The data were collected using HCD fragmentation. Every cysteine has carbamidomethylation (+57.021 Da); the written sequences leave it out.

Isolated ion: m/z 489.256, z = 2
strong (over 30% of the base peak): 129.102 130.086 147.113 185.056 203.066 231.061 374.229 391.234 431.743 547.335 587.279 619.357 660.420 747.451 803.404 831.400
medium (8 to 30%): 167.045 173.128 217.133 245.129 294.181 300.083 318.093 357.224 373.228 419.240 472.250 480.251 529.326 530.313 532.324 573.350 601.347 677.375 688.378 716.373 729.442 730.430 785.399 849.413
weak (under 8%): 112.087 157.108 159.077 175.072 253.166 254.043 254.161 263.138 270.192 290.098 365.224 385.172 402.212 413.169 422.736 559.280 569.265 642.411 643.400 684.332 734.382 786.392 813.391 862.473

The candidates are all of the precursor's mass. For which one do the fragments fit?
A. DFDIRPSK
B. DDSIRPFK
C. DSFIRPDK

The answer is B. Count of matched b and y ions: 4 for A, 14 for B and 6 for C.

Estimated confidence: very high, 99%
Explained peaks: 112.09 R-NH3 immonium; 129.10 y1-H2O; 130.09 y1-NH3; 147.11 y1; 203.07 a2; 217.13 internal-PF-CO; 231.06 b2; 245.13 internal-PF; 254.16 internal-RP; 270.19 internal-IR; 290.10 a3; 294.18 y2; 300.08 b3-H2O; 318.09 b3; 357.22 internal-SIR; 365.22 y6-H2O^2; 374.23 y6^2; 391.23 y3; 413.17 b4-H2O; 422.74 y7-H2O^2; 431.74 y7^2; 472.25 internal-DSIR; 480.25 parent-H2O^2; 529.33 y4-H2O; 530.31 y4-NH3; 547.34 y4; 559.28 a5; 569.27 b5-H2O; 587.28 b5; 660.42 y5; 684.33 b6; 729.44 y6-H2O; 730.43 y6-NH3; 747.45 y6; 803.40 a7; 813.39 b7-H2O; 831.40 b7; 862.47 y7